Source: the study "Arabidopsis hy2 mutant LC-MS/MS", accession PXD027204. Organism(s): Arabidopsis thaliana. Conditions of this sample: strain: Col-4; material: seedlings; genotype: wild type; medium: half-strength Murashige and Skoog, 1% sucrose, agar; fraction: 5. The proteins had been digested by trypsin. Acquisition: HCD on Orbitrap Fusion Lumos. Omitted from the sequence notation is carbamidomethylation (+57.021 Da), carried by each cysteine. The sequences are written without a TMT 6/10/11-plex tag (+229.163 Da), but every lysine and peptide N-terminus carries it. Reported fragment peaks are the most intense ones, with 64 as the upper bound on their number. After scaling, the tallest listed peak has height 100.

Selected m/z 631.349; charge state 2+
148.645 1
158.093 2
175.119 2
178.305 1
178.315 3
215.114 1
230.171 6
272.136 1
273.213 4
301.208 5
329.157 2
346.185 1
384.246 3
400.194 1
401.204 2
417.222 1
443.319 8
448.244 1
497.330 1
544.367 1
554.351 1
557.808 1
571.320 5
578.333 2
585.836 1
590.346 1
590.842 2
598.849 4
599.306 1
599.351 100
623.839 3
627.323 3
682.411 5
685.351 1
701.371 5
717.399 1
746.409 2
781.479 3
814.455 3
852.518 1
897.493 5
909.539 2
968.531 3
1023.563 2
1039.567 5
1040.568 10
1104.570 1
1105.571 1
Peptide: AM[+15.9949]IGQVAGGGR
Probability correct: 99%
Formula: C49[13C]4H93N16[15N]O16S
Monoisotopic mass: 1260.6811 Da
Explained intensity: 72%
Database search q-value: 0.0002
Neutral mass: 1260.683 Da
Order not shown by the fragments: G4-Q5
Assigned peaks:
  175.119 y1
  346.185 y4
  417.222 y5
  701.371 y8
  814.455 y9
  301.208 b1
  448.244 b2
  746.409 b5
  158.093 y1-17
  215.114 y2-17
  272.136 y3-17
  329.157 y4-17
  400.194 y5-17
  627.323 y7-17
  897.493 y10-64
  384.246 b2-64
  497.330 b3-64
  554.351 b4-64
  682.411 b5-64
  781.479 b6-64
  852.518 b7-64
  909.539 b8-64
  273.213 a1
  599.351 parent-64^2+
  230.171 cleaved tag